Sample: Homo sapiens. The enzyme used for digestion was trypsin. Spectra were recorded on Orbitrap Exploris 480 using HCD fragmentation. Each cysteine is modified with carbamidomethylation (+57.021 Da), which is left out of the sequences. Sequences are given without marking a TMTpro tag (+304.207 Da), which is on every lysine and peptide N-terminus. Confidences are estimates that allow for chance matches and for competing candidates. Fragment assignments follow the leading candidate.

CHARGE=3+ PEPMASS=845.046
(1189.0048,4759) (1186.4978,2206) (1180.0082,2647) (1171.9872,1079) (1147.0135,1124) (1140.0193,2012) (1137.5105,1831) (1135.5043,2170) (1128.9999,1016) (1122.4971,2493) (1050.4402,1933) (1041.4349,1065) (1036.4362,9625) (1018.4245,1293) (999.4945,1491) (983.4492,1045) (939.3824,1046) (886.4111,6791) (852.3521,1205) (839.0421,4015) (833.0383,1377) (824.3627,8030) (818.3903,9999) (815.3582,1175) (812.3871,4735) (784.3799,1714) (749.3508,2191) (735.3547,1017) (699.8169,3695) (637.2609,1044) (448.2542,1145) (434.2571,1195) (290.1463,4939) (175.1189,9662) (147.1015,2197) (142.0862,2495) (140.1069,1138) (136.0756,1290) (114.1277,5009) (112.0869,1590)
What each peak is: 175.1189: y1+, 290.1463: y2+, 637.2609: y5+, 852.3521: y7+, 939.3824: y8+, 1036.4362: y9+, 1135.5043: y10+, 824.3627: y13++, 1050.4402: y17++, 434.2571: b1+, 886.4111: b5+, 999.4945: b6+, 699.8169: b8++, 749.3508: b9++, 1122.4971: b16++, 1180.0082: b17++, 1018.4245: y9-H2O+, 815.3582: y13-H2O++, 1041.4349: y17-H2O++, 983.4492: b14-H2O++, 812.3871: parent-H3PO4+++, 839.0421: parent-H2O+++, 112.0869: imm(R-NH3), 136.0756: imm(Y)
Sequences that fit:
  ESSYDIY[+79.9663]RVPSSQSMEDR: firm
Chemical formula: C97[13C]7H163N26[15N]2O41PS
Theoretical neutral mass: 2532.1164 Da
Explained intensity: 66%
Cleavages seen: 10 of 17
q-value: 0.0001
Protein match: Tight junction protein ZO-3 (TJP3, O95049)
Protein's organism: Homo sapiens
Order not fixed by the main ion series: S2-D5, Y7-R8, S12-Q13, S14-E16